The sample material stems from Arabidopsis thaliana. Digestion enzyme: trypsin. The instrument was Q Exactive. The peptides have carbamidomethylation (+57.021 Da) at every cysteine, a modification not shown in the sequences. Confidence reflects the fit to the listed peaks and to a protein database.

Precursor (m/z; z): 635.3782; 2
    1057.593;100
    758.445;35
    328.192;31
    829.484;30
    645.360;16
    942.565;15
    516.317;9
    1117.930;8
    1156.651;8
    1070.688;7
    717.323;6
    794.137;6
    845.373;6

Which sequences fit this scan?
LVDLALEEIVR, firm

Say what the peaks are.
328.192 = b3; 516.317 = y4; 645.360 = y5; 758.445 = y6; 829.484 = y7; 942.565 = y8; 1057.593 = y9; 1156.651 = y10

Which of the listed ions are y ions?
y4, y5, y6, y7, y8, y9 and y10.

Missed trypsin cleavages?
No missed sites.

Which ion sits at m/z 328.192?
You are looking at b3 at m/z 328.192, which corresponds to the first 3 residues (LVD), charge 1+.

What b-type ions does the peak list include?
b3.